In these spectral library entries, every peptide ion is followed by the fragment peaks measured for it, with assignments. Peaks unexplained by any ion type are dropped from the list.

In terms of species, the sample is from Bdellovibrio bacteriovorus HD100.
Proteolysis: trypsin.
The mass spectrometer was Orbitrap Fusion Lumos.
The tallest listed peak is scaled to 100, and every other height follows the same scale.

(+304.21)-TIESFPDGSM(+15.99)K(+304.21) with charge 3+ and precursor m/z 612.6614
120.081	59	imm(F)
213.087	18	PD internal
270.108	18	PDG internal
305.214	31	intact tag
311.199	10	y3-CH4SO^2
343.196	8	y3^2
406.261	39	b1
445.750	13	y6-CH4SO^2
451.320	94	y1
468.743	29	y6-H2O^2
477.748	45	y6^2
519.344	36	b2
534.357	21	y2-CH4SO
598.354	15	y2
621.391	19	y3-CH4SO
648.389	46	b3
678.411	18	y4-CH4SO
707.427	9	a4
717.409	67	b4-H2O
735.420	100	b4
742.408	16	y4
793.435	29	y5-CH4SO
854.493	33	a5
857.436	15	y5
864.476	22	b5-H2O
882.493	42	b5
890.485	16	y6-CH4SO
954.490	13	y6
Posterior probability: 0.99

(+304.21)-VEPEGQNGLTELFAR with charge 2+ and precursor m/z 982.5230
175.119	15	y1
305.214	12	intact tag
376.287	14	a1
404.283	51	b1
506.304	14	y4
533.323	65	b2
973.516	28	precursor-H2O^2
973.999	13	precursor-NH3^2
1020.543	19	y9
1205.618	25	y11
1334.676	12	y12
1431.718	100	y13
1560.761	28	y14
Posterior probability: 0.99

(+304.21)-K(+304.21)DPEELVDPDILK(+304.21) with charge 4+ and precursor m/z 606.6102
213.087	26	DP internal
305.214	7	intact tag
328.114	16	DPD internal
426.775	68	b2^2
445.285	10	y5^2
451.319	100	y1
539.824	22	b4^2
564.403	70	y2
604.344	84	b5^2
660.885	63	b6^2
677.488	19	y3
710.419	37	b7^2
767.930	74	b8^2
873.974	31	b10^2
889.568	8	y5
Posterior probability: 0.99

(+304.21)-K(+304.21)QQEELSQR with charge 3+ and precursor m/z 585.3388
175.119	55	y1
286.150	17	y2-NH3
303.178	9	y2
305.215	14	intact tag
369.262	23	b1^2
373.182	12	y3-NH3
390.209	18	y3
433.292	33	b2^2
497.321	21	b3^2
503.294	62	y4
561.841	36	b4^2
579.334	19	precursor-H2O^3
579.665	35	precursor-NH3^3
626.363	100	b5^2
632.336	44	y5
682.904	40	b6^2
872.412	9	y7-NH3
889.438	30	y7
999.489	10	y8-H2O
1000.471	14	y8-NH3
1017.494	46	y8
Posterior probability: 0.99